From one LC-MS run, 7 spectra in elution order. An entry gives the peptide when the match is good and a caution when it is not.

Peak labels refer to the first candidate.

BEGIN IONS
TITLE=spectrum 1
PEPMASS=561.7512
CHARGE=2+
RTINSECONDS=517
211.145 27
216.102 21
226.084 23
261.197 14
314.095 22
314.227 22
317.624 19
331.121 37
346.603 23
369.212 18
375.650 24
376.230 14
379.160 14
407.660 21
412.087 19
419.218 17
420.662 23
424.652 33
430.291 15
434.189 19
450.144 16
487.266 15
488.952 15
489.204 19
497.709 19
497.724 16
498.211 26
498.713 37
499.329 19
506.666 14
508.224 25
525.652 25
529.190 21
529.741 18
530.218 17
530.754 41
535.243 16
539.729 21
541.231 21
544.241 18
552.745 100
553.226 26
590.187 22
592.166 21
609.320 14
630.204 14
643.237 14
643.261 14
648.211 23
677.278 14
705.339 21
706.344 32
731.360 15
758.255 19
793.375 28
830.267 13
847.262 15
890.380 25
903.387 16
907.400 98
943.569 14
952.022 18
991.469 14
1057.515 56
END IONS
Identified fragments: -
Sequence: unknown
Neutral mass: 1121.488 Da

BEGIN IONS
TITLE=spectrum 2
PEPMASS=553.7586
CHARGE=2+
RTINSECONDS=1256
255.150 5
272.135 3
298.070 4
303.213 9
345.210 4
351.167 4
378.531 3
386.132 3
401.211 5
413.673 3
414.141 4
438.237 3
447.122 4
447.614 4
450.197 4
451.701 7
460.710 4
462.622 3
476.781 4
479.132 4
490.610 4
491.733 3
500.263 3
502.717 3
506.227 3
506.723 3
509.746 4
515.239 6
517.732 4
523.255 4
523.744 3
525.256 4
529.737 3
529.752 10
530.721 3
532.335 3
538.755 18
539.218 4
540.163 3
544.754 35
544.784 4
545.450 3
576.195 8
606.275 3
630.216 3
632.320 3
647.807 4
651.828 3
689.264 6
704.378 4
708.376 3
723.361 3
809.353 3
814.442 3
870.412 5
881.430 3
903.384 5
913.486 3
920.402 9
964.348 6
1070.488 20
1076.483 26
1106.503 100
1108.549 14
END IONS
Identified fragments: -
Sequence: unknown
Neutral mass: 1105.503 Da

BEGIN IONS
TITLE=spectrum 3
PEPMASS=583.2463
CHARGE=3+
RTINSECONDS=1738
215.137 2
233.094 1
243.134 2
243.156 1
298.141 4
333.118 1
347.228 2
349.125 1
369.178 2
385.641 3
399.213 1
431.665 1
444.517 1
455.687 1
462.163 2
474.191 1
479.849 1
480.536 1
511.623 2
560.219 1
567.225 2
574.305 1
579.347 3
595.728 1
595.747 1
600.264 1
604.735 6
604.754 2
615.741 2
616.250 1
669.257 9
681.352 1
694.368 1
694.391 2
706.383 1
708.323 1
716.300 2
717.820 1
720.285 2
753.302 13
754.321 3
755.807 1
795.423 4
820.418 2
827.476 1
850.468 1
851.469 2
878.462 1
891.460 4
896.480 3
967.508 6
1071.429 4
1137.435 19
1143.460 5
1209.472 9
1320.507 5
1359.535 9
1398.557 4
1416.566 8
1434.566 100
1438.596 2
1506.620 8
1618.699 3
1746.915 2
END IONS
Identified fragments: -
Sequence: unknown
Neutral mass: 1746.717 Da

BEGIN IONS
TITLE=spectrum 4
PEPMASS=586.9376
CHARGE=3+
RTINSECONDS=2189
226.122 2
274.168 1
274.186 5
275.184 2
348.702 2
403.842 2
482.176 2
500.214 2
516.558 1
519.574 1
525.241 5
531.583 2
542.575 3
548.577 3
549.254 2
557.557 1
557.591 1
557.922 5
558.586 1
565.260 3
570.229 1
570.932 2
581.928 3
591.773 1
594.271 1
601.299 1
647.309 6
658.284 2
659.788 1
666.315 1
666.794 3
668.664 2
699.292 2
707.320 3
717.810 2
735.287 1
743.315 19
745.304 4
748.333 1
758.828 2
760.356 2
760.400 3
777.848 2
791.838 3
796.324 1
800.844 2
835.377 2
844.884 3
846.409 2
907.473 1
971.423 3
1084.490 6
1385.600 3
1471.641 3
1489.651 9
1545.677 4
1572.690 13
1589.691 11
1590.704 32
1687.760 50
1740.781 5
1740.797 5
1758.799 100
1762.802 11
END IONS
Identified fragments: 274.186 is y2, 647.309 is y6, 666.315 is y12++, 760.400 is y7, 835.377 is y16-H2O++, 907.473 is y8, 1385.600 is y13-NH3, 1471.641 is y14-H2O, 1489.651 is y14, 1572.690 is y15-H2O, 1590.704 is y15, 1687.760 is y16, 1758.799 is p
Sequence: APTSADSALFLSNGDVR with a potassium ion in place of a proton (+37.956 Da); the site is not settled
ID confidence: probable, 90%
Neutral mass: 1757.791 Da

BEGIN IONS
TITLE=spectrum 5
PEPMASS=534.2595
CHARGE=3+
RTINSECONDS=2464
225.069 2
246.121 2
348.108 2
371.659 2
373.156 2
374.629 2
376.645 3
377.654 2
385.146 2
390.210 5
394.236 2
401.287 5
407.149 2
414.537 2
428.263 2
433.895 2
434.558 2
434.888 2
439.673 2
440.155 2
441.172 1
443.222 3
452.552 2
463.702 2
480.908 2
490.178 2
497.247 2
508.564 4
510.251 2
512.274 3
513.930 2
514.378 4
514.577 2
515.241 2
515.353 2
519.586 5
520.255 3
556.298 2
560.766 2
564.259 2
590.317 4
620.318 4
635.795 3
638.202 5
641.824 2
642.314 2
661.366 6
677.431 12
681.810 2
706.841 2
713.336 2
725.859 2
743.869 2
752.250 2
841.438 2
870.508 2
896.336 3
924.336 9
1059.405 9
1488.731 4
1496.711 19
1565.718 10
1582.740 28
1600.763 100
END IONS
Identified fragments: 401.287 is y3, 514.378 is y4, 638.202 is b6, 641.824 is y11-H2O++, 642.314 is y11-NH3++, 677.431 is y5, 706.841 is y12-NH3++, 743.869 is y13++, 896.336 is a9, 924.336 is b9, 1600.763 is p
Sequence: NGEALDGTQYILIR with a calcium ion in place of two protons (+37.947 Da) (unlocalised)
ID confidence: uncertain, 40%
Runners-up: something else (uncertain, 60%)
Neutral mass: 1599.757 Da

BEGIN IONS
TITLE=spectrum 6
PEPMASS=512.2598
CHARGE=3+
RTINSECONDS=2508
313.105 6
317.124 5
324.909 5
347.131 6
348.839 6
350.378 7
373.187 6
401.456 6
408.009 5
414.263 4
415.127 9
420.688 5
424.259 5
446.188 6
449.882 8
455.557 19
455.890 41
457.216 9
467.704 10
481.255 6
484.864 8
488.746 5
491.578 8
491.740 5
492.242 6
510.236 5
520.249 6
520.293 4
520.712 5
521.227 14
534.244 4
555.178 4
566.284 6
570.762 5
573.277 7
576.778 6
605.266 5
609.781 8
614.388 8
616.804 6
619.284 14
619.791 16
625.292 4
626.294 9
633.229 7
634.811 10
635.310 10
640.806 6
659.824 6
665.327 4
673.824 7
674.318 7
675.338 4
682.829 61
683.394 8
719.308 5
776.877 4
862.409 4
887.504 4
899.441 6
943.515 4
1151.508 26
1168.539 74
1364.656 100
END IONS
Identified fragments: -
Sequence: not identified
Neutral mass: 1533.758 Da

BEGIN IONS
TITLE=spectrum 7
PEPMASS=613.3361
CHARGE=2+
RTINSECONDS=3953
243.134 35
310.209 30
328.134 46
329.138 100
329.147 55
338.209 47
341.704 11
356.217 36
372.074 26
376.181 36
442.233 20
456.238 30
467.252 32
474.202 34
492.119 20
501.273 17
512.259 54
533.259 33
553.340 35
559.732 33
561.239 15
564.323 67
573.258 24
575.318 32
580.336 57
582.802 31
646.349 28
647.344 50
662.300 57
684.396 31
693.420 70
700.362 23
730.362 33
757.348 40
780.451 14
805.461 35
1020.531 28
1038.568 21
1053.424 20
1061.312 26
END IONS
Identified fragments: 243.134 is b2, 329.147 is GAEA internal, 338.209 is b3-H2O, 356.217 is b3, 467.252 is b4, 533.259 is y6, 580.336 is b5, 646.349 is y7, 693.420 is b6, 780.451 is b7
Sequence: ELIE(-18.01)IISGAEAV
ID confidence: probable, 85%
Runners-up: something else (outside chance, 15%)
Molecular formula: C55H92N12O19
Monoisotopic mass: 1224.6602 Da
Neutral mass: 1224.658 Da
Order not shown by the fragments: E1-L2, G8-V12

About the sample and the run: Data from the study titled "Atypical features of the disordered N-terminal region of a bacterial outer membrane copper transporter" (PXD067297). Organism of origin: Caulobacter vibrioides NA1000. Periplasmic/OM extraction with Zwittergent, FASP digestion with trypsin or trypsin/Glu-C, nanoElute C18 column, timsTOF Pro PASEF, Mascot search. The protein sample was treated with trypsin for digestion. MS used: timsTOF Pro.